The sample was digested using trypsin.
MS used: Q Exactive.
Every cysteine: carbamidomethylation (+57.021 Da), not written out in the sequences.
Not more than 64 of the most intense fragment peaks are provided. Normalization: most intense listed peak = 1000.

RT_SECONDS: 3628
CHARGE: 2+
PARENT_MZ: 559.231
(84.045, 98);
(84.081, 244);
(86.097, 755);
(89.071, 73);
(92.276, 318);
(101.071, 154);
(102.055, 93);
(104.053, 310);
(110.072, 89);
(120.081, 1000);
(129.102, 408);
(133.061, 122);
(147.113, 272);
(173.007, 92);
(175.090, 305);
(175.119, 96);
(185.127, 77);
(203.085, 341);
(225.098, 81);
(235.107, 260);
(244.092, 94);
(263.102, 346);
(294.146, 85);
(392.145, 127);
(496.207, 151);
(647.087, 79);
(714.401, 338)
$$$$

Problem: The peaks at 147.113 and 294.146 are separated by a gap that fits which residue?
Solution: Spacing 147.033 -> methionine (M) with oxidation, residue mass 147.035.

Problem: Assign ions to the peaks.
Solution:
- y1, 147.113
- y2, 294.146
- y4, 496.207
- b2, 263.102
- b3, 392.145
- y1-H2O, 129.102
- a2, 235.107
- imm E-H2O, 84.045
- imm K-NH3, 84.081
- imm E, 102.055
- imm M, 104.053
- imm F, 120.081

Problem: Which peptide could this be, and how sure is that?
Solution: FDEMVSDM[Oxidation]K
Match probability: 0.99
Competing matches: n/a